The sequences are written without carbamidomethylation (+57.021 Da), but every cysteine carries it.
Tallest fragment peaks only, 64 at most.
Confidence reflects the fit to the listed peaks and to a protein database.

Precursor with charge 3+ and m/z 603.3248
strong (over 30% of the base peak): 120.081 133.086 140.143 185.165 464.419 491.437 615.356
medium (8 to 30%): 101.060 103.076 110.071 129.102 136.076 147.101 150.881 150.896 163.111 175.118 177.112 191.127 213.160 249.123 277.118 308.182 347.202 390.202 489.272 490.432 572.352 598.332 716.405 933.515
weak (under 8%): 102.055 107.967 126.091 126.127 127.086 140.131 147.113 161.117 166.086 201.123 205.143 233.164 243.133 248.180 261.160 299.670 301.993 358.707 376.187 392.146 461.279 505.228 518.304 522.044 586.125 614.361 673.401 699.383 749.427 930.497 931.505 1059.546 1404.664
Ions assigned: immonium E at 102.055, immonium F at 120.081, y1 at 175.118, a2 at 185.165, b2 at 213.160, y5-NH3(2+) at 299.670, y5(2+) at 308.182, y3 at 347.202, y6(2+) at 358.707, internal VFE at 376.187, internal FEL at 390.202, internal FED at 392.146, a4 at 461.279, b4 at 489.272, internal LFED at 505.228, y4 at 518.304, y5-NH3 at 598.332, y5 at 615.356, y6-NH3 at 699.383, y6 at 716.405, b6 at 749.427, y8 at 930.497, y8 isotope at 931.505, y9 at 1059.546
Proposed peptide: IVFELFEDVTPK(carb)TAR (prob. 90%)
Modified residues: carbamylation on K12; Elemental formula: C83H130N20O25; Calculated mass: 1806.9516 Da; Explained intensity: 35%; Protein: Peptidyl-prolyl cis-trans isomerase (cypH, Q93J09); Protein's organism: Streptomyces coelicolor; Measured neutral mass: 1806.953 Da; Residues the ladder does not order: I1-V2, F3-E4, L5-F6, D8-V9, T13-A14

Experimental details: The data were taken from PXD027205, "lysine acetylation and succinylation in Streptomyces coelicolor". The sample is from Streptomyces coelicolor. Sample details: strain: M145; material: mycelium cells; medium: TSB with 50 mM glucose; time: log phase, 2 days. The peptides come from proteins digested with trypsin. Instrument: Q Exactive HF-X (fragmentation by HCD).